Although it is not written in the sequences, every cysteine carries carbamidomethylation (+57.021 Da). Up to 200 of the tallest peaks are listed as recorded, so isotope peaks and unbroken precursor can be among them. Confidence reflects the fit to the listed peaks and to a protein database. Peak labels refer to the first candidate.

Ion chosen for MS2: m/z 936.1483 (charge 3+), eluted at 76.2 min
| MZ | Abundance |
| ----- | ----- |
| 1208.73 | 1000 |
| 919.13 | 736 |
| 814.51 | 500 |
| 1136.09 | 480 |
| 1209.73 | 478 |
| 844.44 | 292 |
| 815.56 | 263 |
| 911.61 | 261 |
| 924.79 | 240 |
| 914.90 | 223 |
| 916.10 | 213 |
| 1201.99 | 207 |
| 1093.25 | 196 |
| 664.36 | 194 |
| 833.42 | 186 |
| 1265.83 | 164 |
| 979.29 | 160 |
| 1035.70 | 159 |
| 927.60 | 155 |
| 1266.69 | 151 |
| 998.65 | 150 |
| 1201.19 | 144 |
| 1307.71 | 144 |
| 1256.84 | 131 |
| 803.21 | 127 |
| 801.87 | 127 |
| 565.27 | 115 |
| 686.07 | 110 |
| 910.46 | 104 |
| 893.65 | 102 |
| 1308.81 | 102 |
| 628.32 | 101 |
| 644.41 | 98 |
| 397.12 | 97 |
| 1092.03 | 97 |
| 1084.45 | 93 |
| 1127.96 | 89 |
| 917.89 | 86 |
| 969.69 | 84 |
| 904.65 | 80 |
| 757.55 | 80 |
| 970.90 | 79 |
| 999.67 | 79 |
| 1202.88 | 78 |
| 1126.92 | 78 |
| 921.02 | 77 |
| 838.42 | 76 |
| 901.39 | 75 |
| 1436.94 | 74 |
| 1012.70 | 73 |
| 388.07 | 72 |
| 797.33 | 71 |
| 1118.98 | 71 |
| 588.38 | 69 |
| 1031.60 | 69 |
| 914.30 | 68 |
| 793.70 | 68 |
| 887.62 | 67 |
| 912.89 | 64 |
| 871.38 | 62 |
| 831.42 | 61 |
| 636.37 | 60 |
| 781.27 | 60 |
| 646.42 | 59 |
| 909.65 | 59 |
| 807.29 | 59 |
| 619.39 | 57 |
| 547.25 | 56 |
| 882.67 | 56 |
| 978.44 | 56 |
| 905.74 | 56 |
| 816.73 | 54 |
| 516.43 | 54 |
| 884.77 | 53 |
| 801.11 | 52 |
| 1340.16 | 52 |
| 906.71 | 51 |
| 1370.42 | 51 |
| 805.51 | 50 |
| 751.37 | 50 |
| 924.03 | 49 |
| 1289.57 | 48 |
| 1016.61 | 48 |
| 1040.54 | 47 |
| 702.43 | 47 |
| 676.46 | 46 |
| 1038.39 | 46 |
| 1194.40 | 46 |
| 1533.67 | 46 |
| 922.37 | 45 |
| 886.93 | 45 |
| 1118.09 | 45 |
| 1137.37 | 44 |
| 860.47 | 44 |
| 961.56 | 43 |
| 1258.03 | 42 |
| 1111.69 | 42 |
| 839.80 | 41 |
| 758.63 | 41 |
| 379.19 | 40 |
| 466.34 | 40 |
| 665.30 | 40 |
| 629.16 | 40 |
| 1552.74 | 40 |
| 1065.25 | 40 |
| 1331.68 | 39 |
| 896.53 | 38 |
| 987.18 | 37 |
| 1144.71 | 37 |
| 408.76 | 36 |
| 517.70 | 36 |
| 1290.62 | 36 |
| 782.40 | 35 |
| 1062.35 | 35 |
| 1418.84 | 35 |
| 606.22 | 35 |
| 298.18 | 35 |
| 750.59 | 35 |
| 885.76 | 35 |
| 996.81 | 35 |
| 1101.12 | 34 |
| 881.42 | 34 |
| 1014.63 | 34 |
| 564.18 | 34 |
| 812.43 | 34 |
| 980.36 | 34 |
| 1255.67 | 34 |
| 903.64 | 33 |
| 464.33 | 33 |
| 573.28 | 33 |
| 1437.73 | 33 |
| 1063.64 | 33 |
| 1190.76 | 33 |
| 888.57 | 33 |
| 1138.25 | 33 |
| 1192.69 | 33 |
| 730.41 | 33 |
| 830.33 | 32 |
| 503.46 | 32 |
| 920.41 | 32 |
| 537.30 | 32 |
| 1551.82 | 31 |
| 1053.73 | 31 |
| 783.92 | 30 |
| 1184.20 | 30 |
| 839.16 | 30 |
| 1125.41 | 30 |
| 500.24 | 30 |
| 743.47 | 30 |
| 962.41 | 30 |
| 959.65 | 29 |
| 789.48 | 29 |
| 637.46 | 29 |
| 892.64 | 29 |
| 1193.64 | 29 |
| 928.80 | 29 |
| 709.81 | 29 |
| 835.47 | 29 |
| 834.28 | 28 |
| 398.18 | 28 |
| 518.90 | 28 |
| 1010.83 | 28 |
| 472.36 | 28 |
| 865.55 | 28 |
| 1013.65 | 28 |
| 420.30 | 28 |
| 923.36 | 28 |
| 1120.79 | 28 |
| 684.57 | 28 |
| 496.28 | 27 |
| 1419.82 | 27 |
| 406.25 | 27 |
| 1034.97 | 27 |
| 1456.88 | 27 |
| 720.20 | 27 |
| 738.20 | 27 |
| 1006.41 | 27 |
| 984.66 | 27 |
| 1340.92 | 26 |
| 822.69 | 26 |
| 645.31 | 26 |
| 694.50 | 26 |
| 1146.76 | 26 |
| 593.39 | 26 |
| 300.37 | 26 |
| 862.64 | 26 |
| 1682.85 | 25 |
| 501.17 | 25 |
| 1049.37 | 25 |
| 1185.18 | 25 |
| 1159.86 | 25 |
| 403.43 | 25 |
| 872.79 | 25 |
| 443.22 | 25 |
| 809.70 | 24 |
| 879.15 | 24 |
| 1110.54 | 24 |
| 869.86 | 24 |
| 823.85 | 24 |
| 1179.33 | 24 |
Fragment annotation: y7 814.51, y20 2+ 1136.09, y22 3+ 844.44, y7 M+1 815.56, y16 2+ 914.90, b7-H2O 833.42, y22 2+ 1265.83, y8 927.60, y9 998.65, y21 2+ 1201.19, b11 1307.71, y22-H2O 2+ 1256.84, y12 2+ 686.07, b11 M+1 1308.81, y11 2+ 628.32, y5 644.41, y19 2+ 1092.03, y17-H2O 2+ 969.69, y9 M+1 999.67, y4 516.43, y11 1255.67, b4 537.30, b7-H2O M+1 834.28, b3 406.25, b6 738.20, y5 M+1 645.31
First choice: EFEMSNLQSKIEDEQAIGIQLQKK
Posterior probability: 99%
Alternative assignments: none in contention
Error: +0.4 ppm
Bond coverage: 14 of 23
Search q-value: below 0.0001
Species: Mus musculus
Observed mass: 2805.423 Da

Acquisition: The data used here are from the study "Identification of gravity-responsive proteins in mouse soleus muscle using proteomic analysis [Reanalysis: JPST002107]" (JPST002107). Species sampled: Mus musculus. Sample details: strain: C57BL/6J; material: soleus muscle; treatment: hypergravity. The sample was digested using trypsin. Instrument = LTQ Orbitrap Elite. Low-resolution MS/MS; allow 0.5 m/z on fragment masses.